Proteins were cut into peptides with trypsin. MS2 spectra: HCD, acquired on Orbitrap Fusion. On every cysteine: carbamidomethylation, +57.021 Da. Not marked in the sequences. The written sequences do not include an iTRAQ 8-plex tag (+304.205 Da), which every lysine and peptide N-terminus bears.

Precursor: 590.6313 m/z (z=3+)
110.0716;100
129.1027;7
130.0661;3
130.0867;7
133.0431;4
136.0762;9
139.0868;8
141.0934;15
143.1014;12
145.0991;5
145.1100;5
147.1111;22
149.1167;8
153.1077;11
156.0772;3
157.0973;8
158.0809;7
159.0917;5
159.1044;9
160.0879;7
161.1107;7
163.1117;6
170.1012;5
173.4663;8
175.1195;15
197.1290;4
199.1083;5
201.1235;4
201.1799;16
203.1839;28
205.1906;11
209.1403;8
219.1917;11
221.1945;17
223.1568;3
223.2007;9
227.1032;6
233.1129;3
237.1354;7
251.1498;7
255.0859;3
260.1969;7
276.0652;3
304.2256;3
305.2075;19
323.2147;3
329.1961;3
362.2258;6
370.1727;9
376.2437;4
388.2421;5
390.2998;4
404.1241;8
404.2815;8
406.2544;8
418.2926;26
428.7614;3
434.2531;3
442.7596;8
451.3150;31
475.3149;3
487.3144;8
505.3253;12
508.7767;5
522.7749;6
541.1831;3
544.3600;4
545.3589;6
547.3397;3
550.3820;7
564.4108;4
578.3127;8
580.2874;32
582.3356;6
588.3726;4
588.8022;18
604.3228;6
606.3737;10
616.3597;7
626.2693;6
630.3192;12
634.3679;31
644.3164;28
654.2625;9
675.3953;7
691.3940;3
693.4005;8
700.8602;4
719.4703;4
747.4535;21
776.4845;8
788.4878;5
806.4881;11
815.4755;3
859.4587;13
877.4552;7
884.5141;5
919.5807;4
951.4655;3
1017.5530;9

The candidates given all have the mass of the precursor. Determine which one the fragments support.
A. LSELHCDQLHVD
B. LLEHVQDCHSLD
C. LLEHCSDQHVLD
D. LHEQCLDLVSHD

Answer: A, LSELHCDQLHVD. Matched b and y ions stand at 12 for A, 1 for B, 4 for C and 1 for D.

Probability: 99%
Marked peaks:
  110.07 imm H
  133.04 imm C(cam)
  233.11 y2
  370.17 y3
  390.30 a1
  404.12 CDQ internal
  418.29 b1
  442.76 b5 2+
  487.31 b2-H2O
  505.33 b2
  522.77 b6 2+
  541.18 HCDQ internal
  580.29 b7 2+
  606.37 a3
  616.36 b3-H2O
  634.37 b3
  644.32 b8 2+
  700.86 b9 2+
  747.45 b4
  884.51 b5